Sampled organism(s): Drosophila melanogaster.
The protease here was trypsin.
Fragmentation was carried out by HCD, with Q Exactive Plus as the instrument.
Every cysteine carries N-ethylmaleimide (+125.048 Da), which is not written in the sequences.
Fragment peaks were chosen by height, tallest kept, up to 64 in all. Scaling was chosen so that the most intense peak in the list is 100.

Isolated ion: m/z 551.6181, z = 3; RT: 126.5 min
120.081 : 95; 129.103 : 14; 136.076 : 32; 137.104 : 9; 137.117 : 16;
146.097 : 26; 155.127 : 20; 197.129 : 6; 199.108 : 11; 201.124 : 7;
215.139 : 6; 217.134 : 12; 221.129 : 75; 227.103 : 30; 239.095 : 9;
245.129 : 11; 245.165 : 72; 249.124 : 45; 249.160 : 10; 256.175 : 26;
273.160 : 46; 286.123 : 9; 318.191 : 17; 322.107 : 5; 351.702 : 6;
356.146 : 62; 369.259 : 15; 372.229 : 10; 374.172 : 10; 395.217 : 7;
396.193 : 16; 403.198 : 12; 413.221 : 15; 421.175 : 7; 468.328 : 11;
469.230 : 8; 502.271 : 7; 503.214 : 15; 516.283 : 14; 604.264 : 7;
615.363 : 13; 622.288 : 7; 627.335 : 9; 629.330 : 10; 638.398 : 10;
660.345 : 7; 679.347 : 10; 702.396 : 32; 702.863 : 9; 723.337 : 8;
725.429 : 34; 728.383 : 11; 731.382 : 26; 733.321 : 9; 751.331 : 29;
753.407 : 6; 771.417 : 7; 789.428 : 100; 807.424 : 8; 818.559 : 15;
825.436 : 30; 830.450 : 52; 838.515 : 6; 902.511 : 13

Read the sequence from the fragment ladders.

From precursor m/z 551.6181 and charge 3+, the neutral mass comes to 1651.832 Da.

y-ion ladder, read starting at the C-terminus, from H2O plus a proton (19.018):
y1 155.127: +136.109 = K(+8.01)
y2 256.175: +101.048 = T
y3 369.259: +113.084 = L/I
y4 468.328: +99.069 = V
y5 615.363: +147.035 = M(+15.99)
y6 702.396: +87.033 = S
y7 789.428: +87.032 = S
y8 902.511: +113.083 = L/I
Beyond the last y ion, up to the whole peptide (MH+): 750.33 = an open gap

b series from the N-terminal end, starting value H+ (1.007):
b2 249.124: +248.117 = maybe F + T; order not shown
b3 396.193: +147.069 = F
b5 622.288: +226.095 = maybe E + P; order not shown
b6 751.331: +129.043 = E

Result: {248.117}F{226.095}ELSSM(ox)VLTK(+8), incomplete where a mass is shown. L = Leu or Ile.

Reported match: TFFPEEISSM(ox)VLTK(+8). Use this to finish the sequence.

248.117 Da is TF, whose residues add up to 248.116.
226.095 Da is PE, whose residues add up to 226.095.
Peptide mass: 1651.826 Da (calculated).

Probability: 99%
Matched peaks: 155.127 y1, 256.175 y2, 369.259 y3, 468.328 y4, 615.363 y5, 702.396 y6, 351.702 y6(2+), 789.428 y7, 395.217 y7(2+), 902.511 y8, 516.283 y9(2+), 629.330 y11(2+), 702.863 y12(2+), 249.124 b2, 396.193 b3, 622.288 b5, 751.331 b6, 137.117 y1-18, 638.398 y6-64, 725.429 y7-64, 771.417 y7-18, 838.515 y8-64, 733.321 b6-18, 221.129 a2, 723.337 a6, 197.129 int(LT-18), 199.108 int(PE-28), 201.124 int(IS), 215.139 int(LT), 217.134 int(FP-28), 227.103 int(PE), 245.129 int(FP), 322.107 int(SSM(ox)), 356.146 int(PEE), 374.172 int(FPE), 421.175 int(SSM(ox)V), 469.230 int(PEEI), 503.214 int(FPEE), 120.081 immonium F